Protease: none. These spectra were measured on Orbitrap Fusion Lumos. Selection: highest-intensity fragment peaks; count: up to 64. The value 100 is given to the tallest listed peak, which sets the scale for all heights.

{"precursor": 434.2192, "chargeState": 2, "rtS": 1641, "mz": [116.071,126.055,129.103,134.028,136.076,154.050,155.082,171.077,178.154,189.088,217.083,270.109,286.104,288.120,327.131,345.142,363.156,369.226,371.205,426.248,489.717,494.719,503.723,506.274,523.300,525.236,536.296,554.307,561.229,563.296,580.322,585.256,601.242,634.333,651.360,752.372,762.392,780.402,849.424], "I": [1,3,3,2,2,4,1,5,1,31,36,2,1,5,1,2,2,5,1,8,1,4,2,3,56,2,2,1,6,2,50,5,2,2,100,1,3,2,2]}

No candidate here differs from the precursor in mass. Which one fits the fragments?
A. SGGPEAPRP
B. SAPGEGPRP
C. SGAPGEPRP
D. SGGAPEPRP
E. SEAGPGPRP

E, sequence SEAGPGPRP. Matched b and y ions: 4 for A, 5 for B, 4 for C, 4 for D and 11 for E.

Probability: 99%
Fragment annotation:
  116.071 y1
  155.082 internal GP
  189.088 a2
  217.083 b2
  270.109 b3-H2O
  288.120 b3
  327.131 b4-H2O
  345.142 b4
  369.226 y3
  426.248 y4
  506.274 y5-NH3
  523.300 y5
  563.296 y6-NH3
  580.322 y6
  634.333 y7-NH3
  651.360 y7
  752.372 b8
  762.392 y8-H2O
  780.402 y8